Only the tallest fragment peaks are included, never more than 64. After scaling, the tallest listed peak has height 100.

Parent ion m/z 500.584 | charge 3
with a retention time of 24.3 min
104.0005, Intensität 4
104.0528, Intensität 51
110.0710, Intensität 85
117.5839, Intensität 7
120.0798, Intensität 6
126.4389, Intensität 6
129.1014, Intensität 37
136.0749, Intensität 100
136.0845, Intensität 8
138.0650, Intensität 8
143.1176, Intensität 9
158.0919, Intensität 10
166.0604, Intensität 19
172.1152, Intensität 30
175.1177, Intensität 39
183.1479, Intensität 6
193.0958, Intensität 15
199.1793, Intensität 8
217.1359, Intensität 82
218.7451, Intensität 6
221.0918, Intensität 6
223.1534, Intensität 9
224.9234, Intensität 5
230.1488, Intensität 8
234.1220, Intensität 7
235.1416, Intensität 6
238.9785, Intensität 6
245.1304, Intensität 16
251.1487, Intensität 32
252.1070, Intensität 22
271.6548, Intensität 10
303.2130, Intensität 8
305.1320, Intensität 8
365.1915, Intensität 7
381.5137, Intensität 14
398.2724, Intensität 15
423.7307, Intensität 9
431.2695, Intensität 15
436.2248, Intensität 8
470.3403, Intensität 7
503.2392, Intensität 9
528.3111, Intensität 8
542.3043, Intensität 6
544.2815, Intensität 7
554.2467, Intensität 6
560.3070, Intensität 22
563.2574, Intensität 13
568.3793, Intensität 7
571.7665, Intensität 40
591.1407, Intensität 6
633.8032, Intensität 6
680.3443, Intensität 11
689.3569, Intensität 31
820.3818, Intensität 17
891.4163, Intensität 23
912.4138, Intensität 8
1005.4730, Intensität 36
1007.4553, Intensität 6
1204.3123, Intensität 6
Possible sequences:
1. MLLHNAMEEQKR: 0.99
Modifications: none; Share of listed intensity explained: 60%; Bonds covered: 10 of 11; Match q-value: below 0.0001; Neutral mass: 1498.730 Da; Order not shown by the fragments: M1-L2
Fragment matches:
104.0005, Intensität 4 (none)
104.0528, Intensität 51 (imm. M)
110.0710, Intensität 85 (imm. H)
117.5839, Intensität 7 (none)
120.0798, Intensität 6 (none)
126.4389, Intensität 6 (none)
129.1014, Intensität 37 (none)
136.0749, Intensität 100 (none)
136.0845, Intensität 8 (none)
138.0650, Intensität 8 (none)
143.1176, Intensität 9 (none)
158.0919, Intensität 10 (y(1)-NH3)
166.0604, Intensität 19 (none)
172.1152, Intensität 30 (none)
175.1177, Intensität 39 (y(1))
183.1479, Intensität 6 (none)
193.0958, Intensität 15 (none)
199.1793, Intensität 8 (none)
217.1359, Intensität 82 (a(2))
218.7451, Intensität 6 (none)
221.0918, Intensität 6 (none)
223.1534, Intensität 9 (internal LH-CO)
224.9234, Intensität 5 (none)
230.1488, Intensität 8 (none)
234.1220, Intensität 7 (none)
235.1416, Intensität 6 (none)
238.9785, Intensität 6 (none)
245.1304, Intensität 16 (b(2))
251.1487, Intensität 32 (internal LH)
252.1070, Intensität 22 (internal HN)
271.6548, Intensität 10 (y(4)-H2O^2)
303.2130, Intensität 8 (y(2))
305.1320, Intensität 8 (none)
365.1915, Intensität 7 (internal LHN)
381.5137, Intensität 14 (y(9)^3)
398.2724, Intensität 15 (none)
423.7307, Intensität 9 (none)
431.2695, Intensität 15 (y(3))
436.2248, Intensität 8 (internal LHNA)
470.3403, Intensität 7 (none)
503.2392, Intensität 9 (y(8)^2)
528.3111, Intensität 8 (none)
542.3043, Intensität 6 (y(4)-H2O)
544.2815, Intensität 7 (none)
554.2467, Intensität 6 (none)
560.3070, Intensität 22 (y(4))
563.2574, Intensität 13 (y(9)-NH3^2)
568.3793, Intensität 7 (none)
571.7665, Intensität 40 (y(9)^2)
591.1407, Intensität 6 (none)
633.8032, Intensität 6 (none)
680.3443, Intensität 11 (b(6))
689.3569, Intensität 31 (y(5))
820.3818, Intensität 17 (y(6))
891.4163, Intensität 23 (y(7))
912.4138, Intensität 8 (none)
1005.4730, Intensität 36 (y(8))
1007.4553, Intensität 6 (none)
1204.3123, Intensität 6 (none)

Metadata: The sample was taken from Nitrospira moscoviensis. Conditions of this sample: run type: fraction series; strain: M-1; genome: NZ_CP011801.1; material: cells; medium: NOB mineral salts medium with nitrite; setting: membrane bioreactor, steady state; extract: soluble protein fraction, high pH reversed-phase fractionated; fraction: high pH fraction 6. The sample was digested using trypsin. The instrument was Q Exactive.